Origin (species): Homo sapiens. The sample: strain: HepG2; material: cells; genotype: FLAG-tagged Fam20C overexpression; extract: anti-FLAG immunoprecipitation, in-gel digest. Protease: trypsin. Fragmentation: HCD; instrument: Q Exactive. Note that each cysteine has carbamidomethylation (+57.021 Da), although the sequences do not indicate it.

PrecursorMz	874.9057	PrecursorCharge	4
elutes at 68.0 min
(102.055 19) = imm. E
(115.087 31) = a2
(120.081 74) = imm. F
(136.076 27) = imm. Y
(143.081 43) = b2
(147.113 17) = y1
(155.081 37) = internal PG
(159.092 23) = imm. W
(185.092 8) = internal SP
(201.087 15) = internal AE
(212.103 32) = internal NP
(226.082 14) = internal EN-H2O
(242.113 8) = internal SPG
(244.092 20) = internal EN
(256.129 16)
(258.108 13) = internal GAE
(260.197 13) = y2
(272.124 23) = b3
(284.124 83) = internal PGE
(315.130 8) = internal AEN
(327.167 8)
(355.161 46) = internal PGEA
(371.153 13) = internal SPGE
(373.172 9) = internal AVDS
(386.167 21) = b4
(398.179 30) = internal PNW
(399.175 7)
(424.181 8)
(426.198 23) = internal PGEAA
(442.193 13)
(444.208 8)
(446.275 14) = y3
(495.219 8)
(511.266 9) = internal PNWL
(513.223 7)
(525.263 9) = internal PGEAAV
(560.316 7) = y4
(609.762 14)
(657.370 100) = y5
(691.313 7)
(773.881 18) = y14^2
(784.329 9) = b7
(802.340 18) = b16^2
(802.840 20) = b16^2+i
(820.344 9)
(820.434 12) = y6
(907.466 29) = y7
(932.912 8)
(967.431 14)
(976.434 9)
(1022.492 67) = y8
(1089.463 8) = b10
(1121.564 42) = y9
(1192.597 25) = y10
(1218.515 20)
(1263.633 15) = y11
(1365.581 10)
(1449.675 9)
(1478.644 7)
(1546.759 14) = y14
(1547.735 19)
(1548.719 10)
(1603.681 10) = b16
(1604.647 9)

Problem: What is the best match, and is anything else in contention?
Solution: AAENPDWPHAGAEGAEFLSPGEAAVDSYPNWLK
Confidence: secure, 99%